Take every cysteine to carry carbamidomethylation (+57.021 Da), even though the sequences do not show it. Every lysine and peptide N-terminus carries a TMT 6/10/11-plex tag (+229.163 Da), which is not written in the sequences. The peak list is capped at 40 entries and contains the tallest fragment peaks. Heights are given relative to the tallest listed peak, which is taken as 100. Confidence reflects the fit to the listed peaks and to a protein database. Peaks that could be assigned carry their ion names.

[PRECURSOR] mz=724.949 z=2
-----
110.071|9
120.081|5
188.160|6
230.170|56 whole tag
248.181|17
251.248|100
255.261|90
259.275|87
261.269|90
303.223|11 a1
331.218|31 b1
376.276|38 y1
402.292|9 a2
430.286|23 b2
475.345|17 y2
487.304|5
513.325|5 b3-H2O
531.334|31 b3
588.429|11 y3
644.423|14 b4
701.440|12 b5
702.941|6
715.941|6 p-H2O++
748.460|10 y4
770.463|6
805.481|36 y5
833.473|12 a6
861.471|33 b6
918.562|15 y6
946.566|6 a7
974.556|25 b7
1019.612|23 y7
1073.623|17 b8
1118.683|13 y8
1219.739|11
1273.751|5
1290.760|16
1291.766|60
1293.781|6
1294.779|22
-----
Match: TVTLGCLVK - very high
Modified residues: only the fixed ones
Formula: C59[13C]8H119N13[15N]2O17S
Calculated monoisotopic mass: 1447.8838 Da
Matched intensity: 46%
Measured neutral mass: 1447.883 Da
Termini: one end was not made by the enzyme

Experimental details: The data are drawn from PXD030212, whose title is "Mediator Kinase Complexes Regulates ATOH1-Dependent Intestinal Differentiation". Sample species: Mus musculus. The sample: material: small intestinal organoids. Digest: trypsin. Acquisition instrument: Orbitrap Exploris 480.